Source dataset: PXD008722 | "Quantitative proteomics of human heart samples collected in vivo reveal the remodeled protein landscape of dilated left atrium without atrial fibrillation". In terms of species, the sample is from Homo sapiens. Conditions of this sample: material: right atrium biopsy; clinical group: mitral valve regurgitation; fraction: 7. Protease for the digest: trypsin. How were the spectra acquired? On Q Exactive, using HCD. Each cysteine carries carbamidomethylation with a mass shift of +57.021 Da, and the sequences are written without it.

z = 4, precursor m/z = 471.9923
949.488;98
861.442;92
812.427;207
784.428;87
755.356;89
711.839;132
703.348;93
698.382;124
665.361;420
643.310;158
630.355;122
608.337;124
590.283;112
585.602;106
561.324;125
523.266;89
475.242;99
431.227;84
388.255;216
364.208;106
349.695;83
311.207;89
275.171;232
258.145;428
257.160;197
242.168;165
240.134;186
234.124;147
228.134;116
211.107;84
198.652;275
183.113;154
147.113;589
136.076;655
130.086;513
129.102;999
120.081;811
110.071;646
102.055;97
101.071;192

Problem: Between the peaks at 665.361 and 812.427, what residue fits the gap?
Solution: Observed difference: 147.066. Matching residue: phenylalanine (F). Residue mass: 147.068.

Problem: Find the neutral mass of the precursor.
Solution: Mass (neutral) 1883.940 Da, computed as (m/z − 1.00728) × 4.

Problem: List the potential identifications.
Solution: KKALSNM[+15.9949]M[+15.9949]HFGGYIQK (confident, 99%)

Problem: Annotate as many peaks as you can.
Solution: 101.07 (Q immonium); 110.07 (H immonium); 120.08 (F immonium); 129.10 (b2 2+); 130.09 (y1-NH3); 136.08 (Y immonium); 147.11 (y1); 257.16 (y2-H2O); 258.15 (y2-NH3); 275.17 (y2); 311.21 (b3-NH3); 388.26 (y3); 608.34 (y5); 665.36 (y6); 812.43 (y7); 949.49 (y8)

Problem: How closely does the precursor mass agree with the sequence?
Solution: The calculated m/z comes out at 471.9919, for an error of +0.8 ppm.